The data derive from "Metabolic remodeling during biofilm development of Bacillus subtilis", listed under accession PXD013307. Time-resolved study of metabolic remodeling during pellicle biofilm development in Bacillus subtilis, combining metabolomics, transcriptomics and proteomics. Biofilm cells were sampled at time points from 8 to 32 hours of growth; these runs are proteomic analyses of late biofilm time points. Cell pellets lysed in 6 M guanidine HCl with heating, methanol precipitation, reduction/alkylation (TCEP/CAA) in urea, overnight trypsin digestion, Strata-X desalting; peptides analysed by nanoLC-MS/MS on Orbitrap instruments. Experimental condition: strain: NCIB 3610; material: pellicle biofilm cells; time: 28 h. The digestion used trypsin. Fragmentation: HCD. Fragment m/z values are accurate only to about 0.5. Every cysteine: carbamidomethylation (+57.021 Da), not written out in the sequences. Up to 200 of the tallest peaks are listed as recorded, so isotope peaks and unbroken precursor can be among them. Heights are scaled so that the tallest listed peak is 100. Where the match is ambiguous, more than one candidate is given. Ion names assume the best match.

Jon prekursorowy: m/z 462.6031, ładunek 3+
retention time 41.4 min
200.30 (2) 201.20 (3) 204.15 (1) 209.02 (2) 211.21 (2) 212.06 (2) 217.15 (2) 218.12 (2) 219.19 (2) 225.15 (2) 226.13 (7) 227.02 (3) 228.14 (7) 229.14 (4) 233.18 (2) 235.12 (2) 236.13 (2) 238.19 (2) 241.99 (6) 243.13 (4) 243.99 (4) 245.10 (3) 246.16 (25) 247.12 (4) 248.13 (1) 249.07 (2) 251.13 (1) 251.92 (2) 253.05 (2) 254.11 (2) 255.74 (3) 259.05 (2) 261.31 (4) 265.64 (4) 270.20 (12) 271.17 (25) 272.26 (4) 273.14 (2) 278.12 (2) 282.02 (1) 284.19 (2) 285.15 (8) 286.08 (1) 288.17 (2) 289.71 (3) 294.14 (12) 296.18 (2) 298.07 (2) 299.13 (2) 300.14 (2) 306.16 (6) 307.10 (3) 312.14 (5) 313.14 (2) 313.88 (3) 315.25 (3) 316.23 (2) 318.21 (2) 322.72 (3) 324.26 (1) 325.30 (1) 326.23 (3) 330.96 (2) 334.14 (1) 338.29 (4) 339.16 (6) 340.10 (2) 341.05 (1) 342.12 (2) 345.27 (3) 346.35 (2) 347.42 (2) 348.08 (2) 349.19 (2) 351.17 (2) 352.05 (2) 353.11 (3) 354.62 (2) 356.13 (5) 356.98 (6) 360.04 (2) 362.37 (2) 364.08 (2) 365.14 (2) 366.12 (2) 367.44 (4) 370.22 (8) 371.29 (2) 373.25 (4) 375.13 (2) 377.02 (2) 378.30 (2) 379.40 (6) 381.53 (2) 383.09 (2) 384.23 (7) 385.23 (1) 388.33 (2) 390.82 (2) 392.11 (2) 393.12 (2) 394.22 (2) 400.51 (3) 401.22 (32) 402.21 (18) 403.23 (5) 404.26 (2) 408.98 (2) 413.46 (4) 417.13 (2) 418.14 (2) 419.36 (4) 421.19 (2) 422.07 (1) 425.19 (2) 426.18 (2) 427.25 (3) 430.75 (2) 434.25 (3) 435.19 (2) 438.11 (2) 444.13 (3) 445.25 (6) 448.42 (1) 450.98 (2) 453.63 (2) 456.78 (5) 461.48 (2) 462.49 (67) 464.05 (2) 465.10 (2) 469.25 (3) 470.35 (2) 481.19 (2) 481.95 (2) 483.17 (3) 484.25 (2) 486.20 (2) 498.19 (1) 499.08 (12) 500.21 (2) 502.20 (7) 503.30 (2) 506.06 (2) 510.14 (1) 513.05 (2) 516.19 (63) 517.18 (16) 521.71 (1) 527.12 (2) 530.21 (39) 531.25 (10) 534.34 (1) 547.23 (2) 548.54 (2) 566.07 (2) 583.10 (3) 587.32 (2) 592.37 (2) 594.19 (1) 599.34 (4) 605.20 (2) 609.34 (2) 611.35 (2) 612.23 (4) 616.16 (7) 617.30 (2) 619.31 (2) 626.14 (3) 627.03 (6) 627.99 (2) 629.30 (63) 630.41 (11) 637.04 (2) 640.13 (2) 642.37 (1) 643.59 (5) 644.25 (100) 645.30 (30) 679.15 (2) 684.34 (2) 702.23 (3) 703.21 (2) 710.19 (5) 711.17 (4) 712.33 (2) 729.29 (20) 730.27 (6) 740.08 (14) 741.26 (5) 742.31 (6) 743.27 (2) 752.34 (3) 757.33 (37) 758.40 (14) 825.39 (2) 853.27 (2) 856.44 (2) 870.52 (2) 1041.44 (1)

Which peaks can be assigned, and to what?
246.16 y2 +VK, 345.27 y3 +V, 402.21 y4 +G, 516.19 y5 +N, 629.30 y6 +L, 856.44 y8 +NL, 270.20 b2 +RI, 401.22 b3 +M, 530.21 b4 +E, 644.25 b5 +N, 757.33 b6 +L, 870.52 b7 +L, 403.23 y4 13C, 517.18 y5 13C, 531.25 b4 13C, 630.41 y6 13C, 645.30 b5 13C, 758.40 b6 13C

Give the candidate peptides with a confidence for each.
RIMENLLNGVVK
P(correct): 99%
Not ruled out: none

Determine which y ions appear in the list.
y2, y3, y4, y5, y6 and y8.

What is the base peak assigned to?
m/z 644.25, ion b5, the first 5 residues (RIMEN), charge 1+.

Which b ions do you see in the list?
b2, b3, b4, b5, b6 and b7.